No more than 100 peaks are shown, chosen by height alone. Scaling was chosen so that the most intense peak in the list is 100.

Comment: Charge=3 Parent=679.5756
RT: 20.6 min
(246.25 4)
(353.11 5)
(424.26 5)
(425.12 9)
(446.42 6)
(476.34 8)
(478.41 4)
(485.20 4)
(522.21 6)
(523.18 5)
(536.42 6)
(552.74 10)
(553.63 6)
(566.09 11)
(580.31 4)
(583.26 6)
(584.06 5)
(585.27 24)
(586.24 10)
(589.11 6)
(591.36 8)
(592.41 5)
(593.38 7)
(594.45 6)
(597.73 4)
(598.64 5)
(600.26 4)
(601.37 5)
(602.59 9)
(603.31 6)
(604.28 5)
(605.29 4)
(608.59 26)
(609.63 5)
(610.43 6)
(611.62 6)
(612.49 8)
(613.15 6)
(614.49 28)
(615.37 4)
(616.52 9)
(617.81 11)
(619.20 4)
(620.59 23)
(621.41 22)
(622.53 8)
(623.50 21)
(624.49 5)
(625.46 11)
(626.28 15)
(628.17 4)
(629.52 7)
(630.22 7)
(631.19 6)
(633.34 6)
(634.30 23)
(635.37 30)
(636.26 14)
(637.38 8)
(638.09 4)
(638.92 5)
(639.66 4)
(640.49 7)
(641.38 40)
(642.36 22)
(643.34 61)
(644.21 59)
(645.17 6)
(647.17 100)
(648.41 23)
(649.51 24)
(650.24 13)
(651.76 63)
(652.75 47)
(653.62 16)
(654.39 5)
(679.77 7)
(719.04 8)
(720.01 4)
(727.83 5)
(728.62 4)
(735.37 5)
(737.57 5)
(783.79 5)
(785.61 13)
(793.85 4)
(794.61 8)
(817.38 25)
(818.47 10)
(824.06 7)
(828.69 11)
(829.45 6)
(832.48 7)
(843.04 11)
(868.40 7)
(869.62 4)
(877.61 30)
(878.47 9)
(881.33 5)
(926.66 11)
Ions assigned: y6 at 735.37, y10++ at 585.27, y13++ at 785.61, y14++ at 843.04, y15++ at 926.66, b3 at 353.11, b5 at 583.26, b7 at 868.40, b11++ at 651.76, y11-H3PO4++ at 614.49, y15-H3PO4++ at 877.61, b5-H3PO4 at 485.20, b5-NH3 at 566.09, b15-H3PO4++ at 832.48, prec-H3PO4+++ at 647.17
Interpretation: ANS[Phospho]DDERPVAS[Phospho]DNDDEK - near certain
Modifications: phosphorylation on S3 and phosphorylation on S11
Theoretical neutral mass: 2035.7045 Da
Mass error: +0.2 ppm
Bond coverage: 6 of 16
Residues whose order the peaks leave open: A1-N2, E6-R7, P8-S11, D12-K17

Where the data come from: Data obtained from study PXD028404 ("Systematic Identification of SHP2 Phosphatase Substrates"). The specimen is from Homo sapiens. Recorded for this sample: strain: HEK293 SHP2 knockout; material: cells; genotype: wild-type SHP2; treatment: EGF; extract: global, PT66 phosphotyrosine antibody and PolyMAC enrichment. Cleavage enzyme: trypsin. Mass spectrometer LTQ Orbitrap Velos, fragmentation CID. Fragment tolerance: 0.5 m/z.